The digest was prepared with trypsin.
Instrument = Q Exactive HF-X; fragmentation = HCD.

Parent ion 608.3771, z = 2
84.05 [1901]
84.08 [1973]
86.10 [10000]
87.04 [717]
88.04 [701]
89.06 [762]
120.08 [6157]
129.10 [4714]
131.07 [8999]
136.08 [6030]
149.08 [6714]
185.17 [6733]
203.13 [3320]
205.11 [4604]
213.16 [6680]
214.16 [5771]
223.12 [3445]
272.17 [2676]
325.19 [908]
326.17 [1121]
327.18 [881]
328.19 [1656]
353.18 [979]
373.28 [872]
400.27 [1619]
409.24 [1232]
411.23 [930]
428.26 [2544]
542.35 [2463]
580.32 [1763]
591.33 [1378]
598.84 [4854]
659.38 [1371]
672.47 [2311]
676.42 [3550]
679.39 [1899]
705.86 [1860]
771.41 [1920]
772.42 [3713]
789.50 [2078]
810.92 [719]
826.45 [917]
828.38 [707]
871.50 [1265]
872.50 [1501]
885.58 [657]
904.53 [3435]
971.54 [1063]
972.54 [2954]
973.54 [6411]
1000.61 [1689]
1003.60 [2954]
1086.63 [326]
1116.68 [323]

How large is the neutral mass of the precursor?
1214.740 Da, the result of (m/z minus 1.00728) times 2.

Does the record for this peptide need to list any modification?
No modifications to list.

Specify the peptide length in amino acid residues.
The peptide has 10 residues.

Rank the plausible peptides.
1) VLVDIYIPRK (confident)

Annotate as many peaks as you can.
400.27: y3, 676.42: y5, 789.50: y6, 904.53: y7, 1003.60: y8, 1116.68: y9, 213.16: b2, 129.10: y1-H2O, 659.38: y5-NH3, 185.17: a2, 328.19: LVD internal, 84.08: immonium K-NH3, 86.10: immonium L/I, 88.04: immonium D, 136.08: immonium Y

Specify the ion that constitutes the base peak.
That peak, m/z 86.10, is immonium L/I: the immonium ion of leucine or isoleucine.